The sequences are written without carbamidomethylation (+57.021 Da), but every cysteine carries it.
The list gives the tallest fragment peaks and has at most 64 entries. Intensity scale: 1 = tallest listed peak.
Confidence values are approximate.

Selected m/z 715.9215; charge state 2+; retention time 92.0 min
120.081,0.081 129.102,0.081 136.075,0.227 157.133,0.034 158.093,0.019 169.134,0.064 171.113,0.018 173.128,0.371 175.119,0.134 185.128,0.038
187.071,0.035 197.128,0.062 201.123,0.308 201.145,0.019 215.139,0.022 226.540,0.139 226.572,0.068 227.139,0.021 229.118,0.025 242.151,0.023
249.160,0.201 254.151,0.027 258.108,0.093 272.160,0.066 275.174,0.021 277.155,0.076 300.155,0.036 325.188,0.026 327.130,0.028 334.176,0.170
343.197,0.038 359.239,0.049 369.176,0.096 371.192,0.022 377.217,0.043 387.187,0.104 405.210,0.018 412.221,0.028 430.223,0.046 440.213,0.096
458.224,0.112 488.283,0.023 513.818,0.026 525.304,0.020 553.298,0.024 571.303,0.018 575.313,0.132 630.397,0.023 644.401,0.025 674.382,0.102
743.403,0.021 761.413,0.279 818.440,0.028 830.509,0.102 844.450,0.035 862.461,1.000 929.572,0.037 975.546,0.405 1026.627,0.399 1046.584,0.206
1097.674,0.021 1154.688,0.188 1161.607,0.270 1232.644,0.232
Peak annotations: 175.119 is y1, 359.239 is y3, 630.397 is y6, 830.509 is y8, 929.572 is y9, 1026.627 is y10, 513.818 is y10(2+), 1097.674 is y11, 1154.688 is y12, 277.155 is b2, 334.176 is b3, 405.210 is b4, 158.093 is y1-NH3, 249.160 is a2, 377.217 is a4, 242.151 is IGA internal, 254.151 is LSA-H2O internal, 272.160 is LSA internal, 325.188 is GAPV internal, 343.197 is ALSA internal, 136.075 is imm Y
Match: YIGAPVLSALSALR
Probability correct: 75%
Other possibilities: YIGAPVLSSLAALR - 15%
More than one peptide fits the precursor and some of the fragments.
Observed mass: 1429.828 Da

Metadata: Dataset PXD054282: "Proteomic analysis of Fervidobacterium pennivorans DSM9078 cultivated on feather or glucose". The sample originates from Fervidobacterium pennivorans DSM 9078. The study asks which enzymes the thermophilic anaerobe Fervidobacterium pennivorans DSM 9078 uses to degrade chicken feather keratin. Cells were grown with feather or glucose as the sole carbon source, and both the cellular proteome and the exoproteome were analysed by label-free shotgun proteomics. Conditions of this sample: strain: DSM 9078; genome: CP003260. Proteins were subjected to digestion with trypsin. Acquisition instrument: Orbitrap Exploris 480.